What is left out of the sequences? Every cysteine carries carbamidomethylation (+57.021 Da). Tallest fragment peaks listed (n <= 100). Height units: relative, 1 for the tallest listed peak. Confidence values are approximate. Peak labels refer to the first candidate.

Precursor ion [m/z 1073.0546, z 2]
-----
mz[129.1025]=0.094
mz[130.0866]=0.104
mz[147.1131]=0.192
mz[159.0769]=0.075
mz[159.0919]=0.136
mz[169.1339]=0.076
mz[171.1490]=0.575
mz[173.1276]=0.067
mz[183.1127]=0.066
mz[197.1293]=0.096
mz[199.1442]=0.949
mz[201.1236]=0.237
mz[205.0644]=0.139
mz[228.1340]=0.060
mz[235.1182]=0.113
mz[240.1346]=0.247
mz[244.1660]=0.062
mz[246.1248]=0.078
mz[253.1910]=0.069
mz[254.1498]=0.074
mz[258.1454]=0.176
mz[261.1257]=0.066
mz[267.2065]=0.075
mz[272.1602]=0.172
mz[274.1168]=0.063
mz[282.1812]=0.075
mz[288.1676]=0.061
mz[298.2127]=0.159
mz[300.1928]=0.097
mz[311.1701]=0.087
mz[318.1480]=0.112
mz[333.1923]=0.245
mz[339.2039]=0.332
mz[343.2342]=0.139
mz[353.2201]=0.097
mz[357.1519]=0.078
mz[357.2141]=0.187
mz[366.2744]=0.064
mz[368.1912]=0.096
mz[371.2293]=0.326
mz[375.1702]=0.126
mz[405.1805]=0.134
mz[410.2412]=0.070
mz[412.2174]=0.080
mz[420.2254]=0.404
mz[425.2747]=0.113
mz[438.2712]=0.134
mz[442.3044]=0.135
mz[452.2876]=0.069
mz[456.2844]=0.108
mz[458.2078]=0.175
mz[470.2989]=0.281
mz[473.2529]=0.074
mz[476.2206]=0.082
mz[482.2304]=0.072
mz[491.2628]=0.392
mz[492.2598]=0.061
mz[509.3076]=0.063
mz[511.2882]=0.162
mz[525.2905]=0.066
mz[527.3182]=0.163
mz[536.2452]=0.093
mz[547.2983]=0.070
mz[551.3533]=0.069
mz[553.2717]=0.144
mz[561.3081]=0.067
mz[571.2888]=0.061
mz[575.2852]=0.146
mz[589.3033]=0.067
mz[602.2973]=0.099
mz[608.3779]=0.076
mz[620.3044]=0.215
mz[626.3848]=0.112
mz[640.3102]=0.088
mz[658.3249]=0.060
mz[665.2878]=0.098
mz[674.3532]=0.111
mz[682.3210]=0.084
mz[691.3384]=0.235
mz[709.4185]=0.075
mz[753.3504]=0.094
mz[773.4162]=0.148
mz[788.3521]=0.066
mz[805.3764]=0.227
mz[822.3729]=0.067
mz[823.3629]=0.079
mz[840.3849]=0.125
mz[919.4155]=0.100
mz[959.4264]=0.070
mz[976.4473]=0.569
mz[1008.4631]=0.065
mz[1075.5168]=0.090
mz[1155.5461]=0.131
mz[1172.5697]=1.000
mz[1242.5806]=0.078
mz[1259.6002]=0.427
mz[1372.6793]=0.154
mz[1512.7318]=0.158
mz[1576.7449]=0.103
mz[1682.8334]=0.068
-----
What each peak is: y1 +K 147.1131, y2 +W 333.1923, y3 +S 420.2254, y4 +A 491.2628, y5 +E 620.3044, y6 +A 691.3384, y7 +N 805.3764, y9 +GN 976.4473, y10 +V 1075.5168, y11 +P 1172.5697, y12 +S 1259.6002, y13 +L 1372.6793, y15 +GM[+15.9949] 1576.7449, b2 +VV 199.1442, b3 +V 298.2127, b5 +TG 456.2844, b7 +LG 626.3848, b8 +M[+15.9949] 773.4162, y1-H2O 129.1025, y1-NH3 130.0866, y4-H2O 473.2529, y5-H2O 602.2973, y7-NH3 788.3521, y9-NH3 959.4264, y11-NH3 1155.5461, y12-NH3 1242.5806, b5-H2O 438.2712, b6-H2O 551.3533, b7-H2O 608.3779, a2 171.1490, TG internal 159.0769, PV-CO internal 169.1339, VT-CO internal 173.1276, VT-H2O internal 183.1127, PV internal 197.1293, VT internal 201.1236, GM[+15.9949] internal 205.0644, GLG internal 228.1340, VTG-H2O internal 240.1346, SW-CO internal 246.1248, PVG internal 254.1498, VTG internal 258.1454, M[+15.9949]L internal 261.1257, TGL internal 272.1602, SW internal 274.1168, VVT-H2O internal 282.1812, VVT internal 300.1928, LGM[+15.9949] internal 318.1480, GNNA internal 357.1519, VVTG internal 357.2141, PVGN internal 368.1912, VTGL internal 371.2293, GLGM[+15.9949] internal 375.1702, GM[+15.9949]LS internal 405.1805, PVGNNA internal 553.2717, imm. W 159.0919
Proposed peptide: VVVTGLGM[+15.9949]LSPVGNNAEASWK - secure
Calculated mass: 2144.0936 Da
Mass error: +0.5 ppm
Backbone bonds with an ion: 17 of 20
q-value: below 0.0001
Source protein: 3-oxoacyl-[acyl-carrier-protein] synthase 2 (fabF, B4ETD1)
Protein's organism: Proteus mirabilis
Residues the ladder does not order: T4-G5, G13-N14

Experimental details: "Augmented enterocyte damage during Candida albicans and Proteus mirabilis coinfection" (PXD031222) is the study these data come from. The study's record names Candida albicans and Proteus mirabilis HI4320. Experimental condition: strain: HI4320; medium: KBM cell culture medium; treatment: none (unconditioned medium); time: 5 h. Peptides were generated by digestion with trypsin. Measured on Q Exactive HF.